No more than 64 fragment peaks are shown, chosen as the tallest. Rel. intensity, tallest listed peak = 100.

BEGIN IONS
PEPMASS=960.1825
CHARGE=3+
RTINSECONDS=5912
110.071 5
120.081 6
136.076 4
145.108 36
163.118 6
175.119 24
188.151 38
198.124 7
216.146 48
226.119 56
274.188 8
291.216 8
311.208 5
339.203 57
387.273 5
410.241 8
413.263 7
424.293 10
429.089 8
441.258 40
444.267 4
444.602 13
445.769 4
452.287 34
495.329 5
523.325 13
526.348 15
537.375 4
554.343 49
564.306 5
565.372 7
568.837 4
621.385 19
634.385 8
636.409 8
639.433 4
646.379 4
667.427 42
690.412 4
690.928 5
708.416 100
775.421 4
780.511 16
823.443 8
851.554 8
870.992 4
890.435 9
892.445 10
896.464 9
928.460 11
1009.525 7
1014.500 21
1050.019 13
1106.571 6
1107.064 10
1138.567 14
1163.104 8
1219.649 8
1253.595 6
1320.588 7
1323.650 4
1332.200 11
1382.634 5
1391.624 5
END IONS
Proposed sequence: (itraq4)-APQLLIAPFK(itraq4)EEDEWDSPHIVR
Confidence: 99%
Runners-up: none
Chemical formula: C127[13C]6H204N32[15N]2O37
Calculated mass: 2877.5269 Da
Mass error: -0.4 ppm
Source protein: Prolyl 4-hydroxylase subunit alpha-2 (P4HA2, O15460)
Location: 319-340
Order not fixed by the main ion series: P2-Q3, P8-F9, K10-E11, P18-H19
Fragment ions: 110.071 Imm-H, 120.081 Imm-F, 145.108 intact tag, 175.119 y1, 188.151 a1, 198.124 int. PQ-CO, 216.146 b1, 226.119 int. PQ, 274.188 y2, 339.203 int. PQL, 387.273 y3, 413.263 a3, 441.258 b3, 452.287 int. PQLL, 526.348 a4, 554.343 b4, 565.372 int. PQLLI, 621.385 y5, 636.409 int. PQLLIA, 639.433 a5, 667.427 b5, 690.412 y6-H2O, 708.416 y6, 775.421 int. PFK(itraq4)EE, 780.511 b6, 823.443 y7, 851.554 b7, 870.992 b13++, 890.435 int. PFK(itraq4)EED, 892.445 y13++, 1009.525 y8, 1014.500 y15++, 1050.019 y16++, 1106.571 y17++, 1107.064 y17++ isotope, 1138.567 y9, 1163.104 y18++, 1219.649 y19++, 1253.595 y10, 1332.200 y21++, 1382.634 y11

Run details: Organism: Homo sapiens. Sample conditions: strain: HCT116; material: cells; health: colorectal cancer; itraq mix: metastatic clone (116, 117) vs non-metastatic parent clone (114, 115). Proteolysis was carried out with trypsin. MS used: LTQ Orbitrap Velos.